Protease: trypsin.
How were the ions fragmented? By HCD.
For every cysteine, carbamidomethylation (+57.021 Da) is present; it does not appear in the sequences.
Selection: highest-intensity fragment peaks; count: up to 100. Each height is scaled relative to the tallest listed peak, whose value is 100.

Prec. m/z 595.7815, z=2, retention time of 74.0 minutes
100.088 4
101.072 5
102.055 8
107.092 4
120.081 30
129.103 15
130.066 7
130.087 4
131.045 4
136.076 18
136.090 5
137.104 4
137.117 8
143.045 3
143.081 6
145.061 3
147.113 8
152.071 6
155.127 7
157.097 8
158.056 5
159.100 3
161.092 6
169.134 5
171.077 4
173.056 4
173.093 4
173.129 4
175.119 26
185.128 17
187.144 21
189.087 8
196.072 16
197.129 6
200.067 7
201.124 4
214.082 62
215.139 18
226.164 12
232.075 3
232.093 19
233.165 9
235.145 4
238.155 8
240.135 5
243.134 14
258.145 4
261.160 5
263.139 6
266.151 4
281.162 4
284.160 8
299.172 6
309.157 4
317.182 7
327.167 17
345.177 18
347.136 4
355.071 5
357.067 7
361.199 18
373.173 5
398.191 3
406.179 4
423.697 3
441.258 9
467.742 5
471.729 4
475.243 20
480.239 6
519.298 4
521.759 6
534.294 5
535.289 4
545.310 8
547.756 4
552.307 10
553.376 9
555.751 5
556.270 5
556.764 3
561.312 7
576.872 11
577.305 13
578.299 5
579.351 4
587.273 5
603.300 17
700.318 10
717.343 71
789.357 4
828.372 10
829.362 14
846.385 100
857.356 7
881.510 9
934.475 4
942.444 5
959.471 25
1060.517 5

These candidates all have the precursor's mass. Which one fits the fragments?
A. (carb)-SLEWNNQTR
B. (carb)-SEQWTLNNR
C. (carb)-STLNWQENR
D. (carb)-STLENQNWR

D. The b and y ions that match come to 4 for A, 3 for B, 9 for C and 13 for D.

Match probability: 0.99
Fragment ions:
846.385: y6
717.343: y5
214.082: b2-H2O
175.119: y1
959.471: y7
187.144: internal TL-CO
475.243: y3
232.093: b2
345.177: b3
215.139: internal TL
361.199: y2
327.167: b3-H2O
603.300: y4
829.362: y6-NH3
243.134: internal LE
700.318: y5-NH3
828.372: y6-H2O
102.055: immonium E
317.182: a3
521.759: y8-H2O++
480.239: y7++
197.129: internal TL-H2O
101.072: immonium Q
1060.517: y8
942.444: y7-NH3
587.273: precursor-NH3++
131.045: b1
471.729: y7-NH3++
423.697: y6++